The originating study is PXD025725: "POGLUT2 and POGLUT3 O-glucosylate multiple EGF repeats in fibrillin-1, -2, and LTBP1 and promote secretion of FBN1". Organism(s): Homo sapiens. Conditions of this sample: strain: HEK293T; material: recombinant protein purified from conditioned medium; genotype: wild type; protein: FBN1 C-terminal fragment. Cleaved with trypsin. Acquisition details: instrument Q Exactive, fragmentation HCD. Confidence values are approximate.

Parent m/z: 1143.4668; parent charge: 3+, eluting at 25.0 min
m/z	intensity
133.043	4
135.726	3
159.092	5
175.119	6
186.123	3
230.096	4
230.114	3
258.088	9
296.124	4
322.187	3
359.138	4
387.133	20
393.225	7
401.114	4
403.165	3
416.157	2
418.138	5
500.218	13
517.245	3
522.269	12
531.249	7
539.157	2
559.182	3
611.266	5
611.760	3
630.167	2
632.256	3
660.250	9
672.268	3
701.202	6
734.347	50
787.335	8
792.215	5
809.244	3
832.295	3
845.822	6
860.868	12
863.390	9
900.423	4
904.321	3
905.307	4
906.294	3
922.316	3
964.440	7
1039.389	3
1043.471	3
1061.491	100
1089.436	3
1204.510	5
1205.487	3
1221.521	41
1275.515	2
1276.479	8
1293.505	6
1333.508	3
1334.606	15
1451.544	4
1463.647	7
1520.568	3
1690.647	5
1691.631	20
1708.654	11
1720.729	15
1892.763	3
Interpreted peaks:
y_1 +R	175.119
y_2 +F	322.187
y_3 +A	393.225
y_4 +E	522.269
y_6 +PD	734.347
y_7 +E	863.390
y_8 +T	964.440
y_9 +P	1061.491
y_9(2+)	531.249
y_10 +C[+57.0215]	1221.521
y_10(2+)	611.266
y_11 +L	1334.606
y_12 +E	1463.647
y_14 +PC[+57.0215]	1720.729
y_14(2+)	860.868
b_3 +QEC[+57.0215]	418.138
b_6 +C[+57.0215]C[+57.0215]A	809.244
b_7 +L	922.316
b_10 +K[+57.0215]GE	1293.505
b_14	1708.654
y_9-H2O	1043.471
b_3-NH3	401.114
b_6-NH3	792.215
b_8-H2O	1089.436
b_10-NH3	1276.479
b_11-NH3	1333.508
b_14-H2O	1690.647
b_14-NH3	1691.631
b_14-H2O(2+)	845.822
b_17-NH3(2+)	1039.389
a_2	230.114
internal WGD	359.138
internal PC[+57.0215]E	387.133
internal C[+57.0215]EL	403.165
internal GWGD	416.157
internal PC[+57.0215]EL	500.218
internal PC[+57.0215]ELC[+57.0215]	660.250
C(cam) immonium	133.043
W immonium	159.092
Proposed peptides:
  QEC[+57.0215]C[+57.0215]C[+57.0215]ALK[+57.0215]GEGWGDPC[+57.0215]ELC[+57.0215]PTEPDEAFR: 55%
  QEC[+57.0215]C[+57.0215]C[+57.0215]ALKGE[+57.0215]GWGDPC[+57.0215]ELC[+57.0215]PTEPDEAFR: 15%
Observed mass: 3427.379 Da